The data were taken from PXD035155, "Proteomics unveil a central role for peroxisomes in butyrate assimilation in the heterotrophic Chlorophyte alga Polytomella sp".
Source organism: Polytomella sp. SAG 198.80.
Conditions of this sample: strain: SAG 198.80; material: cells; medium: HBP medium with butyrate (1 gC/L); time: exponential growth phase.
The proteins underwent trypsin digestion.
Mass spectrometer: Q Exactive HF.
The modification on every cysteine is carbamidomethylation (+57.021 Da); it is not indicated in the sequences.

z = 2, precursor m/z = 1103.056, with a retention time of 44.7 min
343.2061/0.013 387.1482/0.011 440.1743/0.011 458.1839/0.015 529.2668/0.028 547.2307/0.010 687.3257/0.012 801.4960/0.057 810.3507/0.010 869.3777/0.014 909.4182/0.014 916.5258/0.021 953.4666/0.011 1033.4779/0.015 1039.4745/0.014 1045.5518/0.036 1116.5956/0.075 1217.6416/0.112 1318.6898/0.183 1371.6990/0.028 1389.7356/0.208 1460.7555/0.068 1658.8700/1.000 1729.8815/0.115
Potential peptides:
1. DTSTAAPTAATTAEDIFVVAPR	almost certain, 99%
Elemental formula: C95H153N25O35 | Calculated mass: 2204.0961 Da | Share of listed intensity explained: 94% | Cleavages seen: 11 of 21 | Protein: Uncharacterized protein (PPAR00522_LOCUS15349, A0A7S0VA47) | Location: 219-240 | Order taken from the database: D1-A5, P7-T8, I16-V19, A20-R22
Peak assignments:
y3: 343.2061
y7: 801.4960
y8: 916.5258
y9: 1045.5518
y10: 1116.5956
y11: 1217.6416
y12: 1318.6898
y13: 1389.7356
y14: 1460.7555
y16: 1658.8700
y17: 1729.8815
b6: 547.2307
y13-H2O: 1371.6990
b4-H2O: 387.1482
b5-H2O: 458.1839
b10-H2O: 869.3777